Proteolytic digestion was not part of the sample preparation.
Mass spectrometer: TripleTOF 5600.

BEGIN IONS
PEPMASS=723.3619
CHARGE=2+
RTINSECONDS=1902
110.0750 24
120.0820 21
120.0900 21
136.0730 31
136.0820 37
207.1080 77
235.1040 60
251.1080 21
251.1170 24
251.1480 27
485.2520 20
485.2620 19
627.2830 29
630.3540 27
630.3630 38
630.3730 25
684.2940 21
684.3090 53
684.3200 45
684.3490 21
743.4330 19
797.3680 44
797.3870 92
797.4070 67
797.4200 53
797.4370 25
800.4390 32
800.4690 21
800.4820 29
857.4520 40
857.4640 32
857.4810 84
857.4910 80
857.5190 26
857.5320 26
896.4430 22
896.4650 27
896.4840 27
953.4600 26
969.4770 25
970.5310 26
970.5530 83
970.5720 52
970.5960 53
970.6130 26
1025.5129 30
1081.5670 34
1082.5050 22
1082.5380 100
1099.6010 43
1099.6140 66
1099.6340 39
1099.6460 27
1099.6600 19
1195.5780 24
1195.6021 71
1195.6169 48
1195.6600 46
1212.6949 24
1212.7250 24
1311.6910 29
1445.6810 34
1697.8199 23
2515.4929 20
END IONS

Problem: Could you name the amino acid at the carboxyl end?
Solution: Threonine [T].

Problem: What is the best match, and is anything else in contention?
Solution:
* IHDNFGIVEGLMT: near certain, 99%

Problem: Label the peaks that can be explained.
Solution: 251.1080 y2, 1195.5780 y11, 251.1480 b2, 627.2830 b5, 684.3090 b6, 797.3870 b7, 896.4650 b8, 1025.5129 b9, 1082.5380 b10, 1195.6169 b11, 120.0820 F immonium
Looks chimeric with: AYLELGGLGERVLG, charge 2, m/z 723.90; its peaks: 630.3630 y6, 800.4690 y8, 857.4910 y9, 970.5720 y10, 1099.6140 y11, 1212.6949 y12